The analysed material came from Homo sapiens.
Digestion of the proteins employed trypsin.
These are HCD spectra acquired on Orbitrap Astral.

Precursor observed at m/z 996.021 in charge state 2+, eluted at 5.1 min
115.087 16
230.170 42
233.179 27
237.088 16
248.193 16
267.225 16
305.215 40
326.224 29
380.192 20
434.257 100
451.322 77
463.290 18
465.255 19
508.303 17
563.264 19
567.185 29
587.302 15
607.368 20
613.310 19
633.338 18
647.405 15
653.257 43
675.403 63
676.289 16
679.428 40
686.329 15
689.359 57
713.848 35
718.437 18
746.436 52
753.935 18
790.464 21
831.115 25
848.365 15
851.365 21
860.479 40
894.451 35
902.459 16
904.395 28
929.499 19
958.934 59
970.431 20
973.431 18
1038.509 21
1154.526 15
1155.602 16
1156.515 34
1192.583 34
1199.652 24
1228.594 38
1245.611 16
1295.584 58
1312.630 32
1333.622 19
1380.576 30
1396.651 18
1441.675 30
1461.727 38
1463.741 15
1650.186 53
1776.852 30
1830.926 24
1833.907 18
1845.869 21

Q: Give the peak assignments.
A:
- y1 +K[+304.2071], 451.322
- y3 +EV, 679.428
- y7, 1245.611
- b1 +[+304.2071]-E, 434.257
- b3 +LQ, 675.403
- b4 +A, 746.436
- b5 +N, 860.479
- b8 +C[+57.0215]YE, 1312.630
- b9 +E, 1441.675
- y4-18, 790.464
- y7-17, 1228.594
- y9-18(2+), 713.848
- b8-17, 1295.584
- a3, 647.405
- a4, 718.437
- internal NC[+57.0215]YE, 567.185
- cleaved tag, 305.215

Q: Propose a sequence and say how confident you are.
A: [+304.2071]-ELQANC[+57.0215]YEEVK[+304.2071], 99%